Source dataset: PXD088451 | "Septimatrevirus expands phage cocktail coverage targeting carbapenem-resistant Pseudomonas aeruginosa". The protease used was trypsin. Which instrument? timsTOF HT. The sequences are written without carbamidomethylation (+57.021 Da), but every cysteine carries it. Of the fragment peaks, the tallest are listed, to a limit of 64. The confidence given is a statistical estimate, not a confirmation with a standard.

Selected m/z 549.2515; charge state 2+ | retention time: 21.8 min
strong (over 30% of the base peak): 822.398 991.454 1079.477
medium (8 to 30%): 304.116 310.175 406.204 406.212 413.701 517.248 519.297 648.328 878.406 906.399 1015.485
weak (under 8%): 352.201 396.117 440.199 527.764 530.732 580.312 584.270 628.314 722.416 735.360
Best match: QM[+15.9949]SSELGSSR (confident)
Mods: oxidation on M2 | Formula: C41H72N14O19S | Error: +6.0 ppm | Share of listed intensity explained: 23% | Cleavages seen: 5 of 9 | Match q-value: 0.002 | Neutral mass: 1096.488 Da
Fragment matches:
406.204 → y4
517.248 → p-CH4SO 2+
519.297 → y5
648.328 → y6
735.360 → y7
822.398 → y8